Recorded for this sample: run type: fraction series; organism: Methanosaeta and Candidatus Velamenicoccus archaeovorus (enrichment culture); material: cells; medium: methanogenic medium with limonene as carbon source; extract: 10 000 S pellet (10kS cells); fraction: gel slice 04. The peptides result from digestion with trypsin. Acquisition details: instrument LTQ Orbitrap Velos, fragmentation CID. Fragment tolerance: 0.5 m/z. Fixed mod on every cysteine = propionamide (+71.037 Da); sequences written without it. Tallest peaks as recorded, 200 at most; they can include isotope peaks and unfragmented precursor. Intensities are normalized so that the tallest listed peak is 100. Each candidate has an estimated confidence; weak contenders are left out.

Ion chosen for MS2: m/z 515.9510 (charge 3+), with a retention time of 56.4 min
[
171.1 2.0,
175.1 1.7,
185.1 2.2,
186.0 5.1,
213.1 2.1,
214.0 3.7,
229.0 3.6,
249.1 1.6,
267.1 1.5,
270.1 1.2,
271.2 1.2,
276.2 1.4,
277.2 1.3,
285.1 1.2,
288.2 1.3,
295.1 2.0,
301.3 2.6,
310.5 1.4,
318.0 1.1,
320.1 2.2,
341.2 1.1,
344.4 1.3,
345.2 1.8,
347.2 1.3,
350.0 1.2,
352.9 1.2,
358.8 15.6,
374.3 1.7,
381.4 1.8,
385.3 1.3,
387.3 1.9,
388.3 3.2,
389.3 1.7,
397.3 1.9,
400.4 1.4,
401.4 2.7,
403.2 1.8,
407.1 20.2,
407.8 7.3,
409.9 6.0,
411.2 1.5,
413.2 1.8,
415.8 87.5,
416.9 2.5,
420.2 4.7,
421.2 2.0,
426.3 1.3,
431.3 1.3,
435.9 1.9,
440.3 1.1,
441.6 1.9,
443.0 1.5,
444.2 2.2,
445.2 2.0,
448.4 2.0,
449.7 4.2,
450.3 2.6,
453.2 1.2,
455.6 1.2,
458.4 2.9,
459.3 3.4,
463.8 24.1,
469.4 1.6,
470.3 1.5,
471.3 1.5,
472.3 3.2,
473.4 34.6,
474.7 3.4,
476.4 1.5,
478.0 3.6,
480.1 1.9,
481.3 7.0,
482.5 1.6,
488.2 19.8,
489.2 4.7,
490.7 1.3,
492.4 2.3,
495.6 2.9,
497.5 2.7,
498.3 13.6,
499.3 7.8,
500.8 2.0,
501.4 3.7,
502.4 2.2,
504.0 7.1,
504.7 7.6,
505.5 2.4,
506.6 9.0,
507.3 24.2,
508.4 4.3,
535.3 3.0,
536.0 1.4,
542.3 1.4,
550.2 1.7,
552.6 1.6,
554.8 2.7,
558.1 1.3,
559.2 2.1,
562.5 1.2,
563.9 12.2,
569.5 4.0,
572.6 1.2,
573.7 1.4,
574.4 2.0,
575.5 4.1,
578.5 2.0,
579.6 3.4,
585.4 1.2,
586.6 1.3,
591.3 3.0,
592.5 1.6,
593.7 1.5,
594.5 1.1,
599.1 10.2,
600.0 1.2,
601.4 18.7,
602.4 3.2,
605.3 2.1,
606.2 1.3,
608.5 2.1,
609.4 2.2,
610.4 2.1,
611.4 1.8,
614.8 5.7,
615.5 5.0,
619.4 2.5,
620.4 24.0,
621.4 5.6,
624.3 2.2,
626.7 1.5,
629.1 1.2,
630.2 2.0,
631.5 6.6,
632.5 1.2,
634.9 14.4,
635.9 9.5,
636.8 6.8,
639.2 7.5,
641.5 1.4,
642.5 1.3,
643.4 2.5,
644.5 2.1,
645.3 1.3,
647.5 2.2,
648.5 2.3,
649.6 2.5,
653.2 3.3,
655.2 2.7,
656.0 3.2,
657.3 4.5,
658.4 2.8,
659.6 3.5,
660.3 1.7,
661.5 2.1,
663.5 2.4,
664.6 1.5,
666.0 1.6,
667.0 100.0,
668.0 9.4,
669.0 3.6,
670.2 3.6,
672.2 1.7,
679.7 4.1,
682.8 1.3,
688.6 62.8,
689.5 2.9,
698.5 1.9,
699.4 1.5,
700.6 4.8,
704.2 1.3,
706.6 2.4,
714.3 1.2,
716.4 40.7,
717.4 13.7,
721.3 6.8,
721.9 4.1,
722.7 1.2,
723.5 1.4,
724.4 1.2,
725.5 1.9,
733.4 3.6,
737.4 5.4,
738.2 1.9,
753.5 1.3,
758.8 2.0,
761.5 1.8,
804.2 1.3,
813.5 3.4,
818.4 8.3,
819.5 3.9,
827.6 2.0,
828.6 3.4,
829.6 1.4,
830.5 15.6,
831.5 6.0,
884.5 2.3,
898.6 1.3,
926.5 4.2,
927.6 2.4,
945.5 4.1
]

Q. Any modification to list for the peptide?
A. No reportable modification.

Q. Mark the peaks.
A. 420.2 is y3 +WSK | 507.3 is y4 +S | 620.4 is y5 +I | 733.4 is y6 +L | 830.5 is y7 +P | 415.8 is y7++ | 945.5 is y8 +D | 473.4 is y8++ | 320.1 is b2 +RY | 488.2 is b4 +PA | 601.4 is b5 +I | 716.4 is b6 +D | 358.8 is b6++ | 926.5 is b8 +PL | 463.8 is b8++ | 563.9 is b10++ +IS | 489.2 is b4 isotope | 508.4 is y4 isotope | 621.4 is y5 isotope | 717.4 is b6 isotope | 831.5 is y7 isotope

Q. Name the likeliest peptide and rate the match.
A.
- RYPAIDPLISWSK, probability 99%

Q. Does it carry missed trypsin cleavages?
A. It contains 1, located after R1.

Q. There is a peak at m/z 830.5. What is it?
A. The peak at m/z 830.5 is y7: the last 7 residues (PLISWSK), charge 1+.